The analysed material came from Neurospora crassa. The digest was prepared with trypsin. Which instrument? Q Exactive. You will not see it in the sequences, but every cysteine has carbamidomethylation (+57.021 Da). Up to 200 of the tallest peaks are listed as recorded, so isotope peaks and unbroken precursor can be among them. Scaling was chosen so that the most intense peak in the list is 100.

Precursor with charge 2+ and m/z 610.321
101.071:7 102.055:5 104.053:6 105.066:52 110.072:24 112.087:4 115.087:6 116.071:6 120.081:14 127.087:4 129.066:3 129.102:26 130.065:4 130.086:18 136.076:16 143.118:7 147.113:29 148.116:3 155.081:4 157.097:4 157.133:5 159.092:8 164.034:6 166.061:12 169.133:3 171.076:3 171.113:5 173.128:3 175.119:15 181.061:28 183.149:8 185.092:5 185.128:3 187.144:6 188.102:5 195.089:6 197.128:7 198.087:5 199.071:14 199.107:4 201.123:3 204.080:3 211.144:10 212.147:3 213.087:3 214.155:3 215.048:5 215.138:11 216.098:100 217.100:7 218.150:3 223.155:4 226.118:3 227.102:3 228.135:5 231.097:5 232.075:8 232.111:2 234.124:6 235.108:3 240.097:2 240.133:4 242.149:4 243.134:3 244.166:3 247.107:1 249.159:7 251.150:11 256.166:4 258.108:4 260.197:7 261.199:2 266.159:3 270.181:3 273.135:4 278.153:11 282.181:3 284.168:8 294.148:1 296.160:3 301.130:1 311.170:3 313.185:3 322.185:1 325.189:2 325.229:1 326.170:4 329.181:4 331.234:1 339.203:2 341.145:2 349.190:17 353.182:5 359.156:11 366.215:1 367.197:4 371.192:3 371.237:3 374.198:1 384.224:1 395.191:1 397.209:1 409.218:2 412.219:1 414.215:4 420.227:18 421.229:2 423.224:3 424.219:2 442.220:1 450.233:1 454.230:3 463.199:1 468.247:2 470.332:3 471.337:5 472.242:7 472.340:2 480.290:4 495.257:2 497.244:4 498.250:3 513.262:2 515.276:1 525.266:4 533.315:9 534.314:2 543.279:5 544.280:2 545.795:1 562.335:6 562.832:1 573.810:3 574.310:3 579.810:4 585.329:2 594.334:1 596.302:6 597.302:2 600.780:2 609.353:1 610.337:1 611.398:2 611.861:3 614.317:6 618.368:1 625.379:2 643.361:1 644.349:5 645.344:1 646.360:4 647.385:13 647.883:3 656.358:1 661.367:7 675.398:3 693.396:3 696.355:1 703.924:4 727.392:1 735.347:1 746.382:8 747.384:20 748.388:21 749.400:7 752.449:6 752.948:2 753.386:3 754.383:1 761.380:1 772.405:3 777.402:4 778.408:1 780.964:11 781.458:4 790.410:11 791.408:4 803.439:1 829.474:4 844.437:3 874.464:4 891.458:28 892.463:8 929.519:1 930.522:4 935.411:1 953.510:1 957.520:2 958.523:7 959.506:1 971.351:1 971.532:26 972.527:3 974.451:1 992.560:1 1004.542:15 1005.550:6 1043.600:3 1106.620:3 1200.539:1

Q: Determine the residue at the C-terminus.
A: Lysine, symbol K.

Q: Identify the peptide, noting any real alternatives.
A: SQITEQLAAMK (0.99)

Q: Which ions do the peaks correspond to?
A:
m/z 216.098: b(2)
m/z 147.113: y(1)
m/z 891.458: y(8)
m/z 129.102: y(1)-H2O
m/z 420.227: y(4)
m/z 130.086: y(1)-NH3
m/z 349.190: y(3)
m/z 1004.542: y(9)
m/z 199.071: b(2)-NH3
m/z 278.153: y(2)
m/z 790.410: y(7)
m/z 359.156: int TEQ
m/z 533.315: y(5)
m/z 892.463: y(8) isotope
m/z 472.242: int QITE
m/z 101.071: immonium Q
m/z 661.367: y(6)
m/z 217.100: b(2) isotope
m/z 104.053: immonium M
m/z 1005.550: y(9) isotope
m/z 353.182: int EQL-H2O
m/z 198.087: b(2)-H2O
m/z 102.055: immonium E
m/z 188.102: a(2)
m/z 644.349: y(6)-NH3
m/z 329.181: b(3)
m/z 791.408: y(7) isotope
m/z 256.166: int LAA
m/z 772.405: y(7)-H2O
m/z 313.185: int QLA
m/z 148.116: y(1) isotope
m/z 311.170: b(3)-H2O
m/z 371.192: int EQL
m/z 534.314: y(5) isotope
m/z 341.145: int TEQ-H2O
m/z 421.229: y(4) isotope
m/z 412.219: b(4)-H2O
m/z 384.224: int QLAA

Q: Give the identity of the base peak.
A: Identity of m/z 216.098: b(2) - the first 2 residues (SQ), charge 1+.